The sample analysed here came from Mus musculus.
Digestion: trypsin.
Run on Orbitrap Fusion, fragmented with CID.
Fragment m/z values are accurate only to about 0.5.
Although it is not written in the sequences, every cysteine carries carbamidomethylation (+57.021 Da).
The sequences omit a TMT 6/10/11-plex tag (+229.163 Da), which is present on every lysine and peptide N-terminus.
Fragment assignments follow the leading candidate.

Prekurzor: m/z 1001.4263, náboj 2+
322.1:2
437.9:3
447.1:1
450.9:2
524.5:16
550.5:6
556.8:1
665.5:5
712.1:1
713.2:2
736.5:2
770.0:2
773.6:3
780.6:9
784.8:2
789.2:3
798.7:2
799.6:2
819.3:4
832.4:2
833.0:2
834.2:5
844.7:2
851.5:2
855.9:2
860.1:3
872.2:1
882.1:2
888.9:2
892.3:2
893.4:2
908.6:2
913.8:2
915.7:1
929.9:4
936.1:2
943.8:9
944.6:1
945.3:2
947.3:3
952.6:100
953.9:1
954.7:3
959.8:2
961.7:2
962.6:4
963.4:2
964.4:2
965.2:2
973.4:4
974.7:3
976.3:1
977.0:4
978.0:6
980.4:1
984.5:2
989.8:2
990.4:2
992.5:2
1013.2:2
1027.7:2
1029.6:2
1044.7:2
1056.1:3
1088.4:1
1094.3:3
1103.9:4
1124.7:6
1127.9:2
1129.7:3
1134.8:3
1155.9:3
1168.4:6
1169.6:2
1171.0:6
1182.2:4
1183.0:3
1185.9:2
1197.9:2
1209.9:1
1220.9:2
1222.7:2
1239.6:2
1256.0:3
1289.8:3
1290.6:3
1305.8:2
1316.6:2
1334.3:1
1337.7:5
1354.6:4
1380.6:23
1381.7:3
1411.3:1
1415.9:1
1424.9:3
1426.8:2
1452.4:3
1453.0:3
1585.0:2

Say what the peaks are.
952.6 precursor-H3PO4++; 1380.6 y11; 524.5 b3-H3PO4; 780.6 y6; 1124.7 b8-H3PO4; 550.5 y4; 665.5 y5; 1337.7 b9; 1354.6 b10-H3PO4; 1381.7 y11 isotope; 1239.6 b9-H3PO4; 1222.7 b8; 736.5 b5-H3PO4

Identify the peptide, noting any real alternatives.
PQS(+79.97)PDLCDDDVEFR
Reliability: confident, 99%

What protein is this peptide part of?
Septin-4 (Septin4, P28661), residues 66 to 79.

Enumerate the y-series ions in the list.
y4, y5, y6 and y11.